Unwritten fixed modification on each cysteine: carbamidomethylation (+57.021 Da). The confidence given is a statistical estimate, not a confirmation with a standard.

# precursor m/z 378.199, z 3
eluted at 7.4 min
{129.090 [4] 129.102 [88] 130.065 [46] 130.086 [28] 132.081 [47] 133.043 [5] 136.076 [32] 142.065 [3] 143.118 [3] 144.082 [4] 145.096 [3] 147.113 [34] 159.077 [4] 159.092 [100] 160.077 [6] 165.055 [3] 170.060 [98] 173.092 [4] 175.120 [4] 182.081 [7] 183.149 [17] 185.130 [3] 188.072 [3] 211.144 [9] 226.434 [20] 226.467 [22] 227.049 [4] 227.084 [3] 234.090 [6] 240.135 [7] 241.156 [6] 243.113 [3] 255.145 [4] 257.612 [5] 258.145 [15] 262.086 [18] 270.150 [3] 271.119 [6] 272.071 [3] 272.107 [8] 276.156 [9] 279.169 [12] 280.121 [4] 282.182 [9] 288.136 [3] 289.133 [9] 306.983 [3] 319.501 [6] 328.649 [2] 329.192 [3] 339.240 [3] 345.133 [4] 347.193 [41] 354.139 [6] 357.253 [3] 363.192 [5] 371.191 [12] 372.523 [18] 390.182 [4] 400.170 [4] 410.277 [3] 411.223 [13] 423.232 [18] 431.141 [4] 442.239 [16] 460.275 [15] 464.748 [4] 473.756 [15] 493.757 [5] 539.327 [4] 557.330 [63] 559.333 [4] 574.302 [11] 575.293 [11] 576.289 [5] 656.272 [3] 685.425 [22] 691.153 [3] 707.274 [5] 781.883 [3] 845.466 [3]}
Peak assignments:
mz,ion
147.113,y1 +K
276.156,y2 +E
347.193,y3 +A
460.275,y4 +I
557.330,y5 +P
279.169,y5^2
685.425,y6 +K
423.232,y7^2 +C
473.756,y8^2 +T
288.136,b2 +WT
129.102,y1-18
130.086,y1-17
258.145,y2-18
464.748,y8-18^2
280.121,b4-17^2
328.649,b5-17^2
372.523,precursor-17^3
282.182,internal PIA
339.240,internal KPI
390.182,internal TCK
410.277,internal KPIA
411.223,internal PIAE
133.043,imm C(cam)
159.092,imm W
First choice: WTCKPIAEK
Estimated probability: 0.99
Chemical formula: C51H81N13O14S | Intensity explained: 49% | Cleavages seen: 8 of 8 | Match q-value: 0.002 | Protein match: Fibronectin (FN1, P02751) | Organism: Homo sapiens | Neutral mass: 1131.575 Da | Order taken from the database: none

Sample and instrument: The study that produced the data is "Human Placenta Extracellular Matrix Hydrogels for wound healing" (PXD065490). Sampled organism(s): Homo sapiens. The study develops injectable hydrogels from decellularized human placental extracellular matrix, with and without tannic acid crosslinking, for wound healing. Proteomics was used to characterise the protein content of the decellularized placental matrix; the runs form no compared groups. Sample details: material: decellularized placental extracellular matrix. Cleaved with trypsin. For these measurements the instrument was Orbitrap Exploris 480.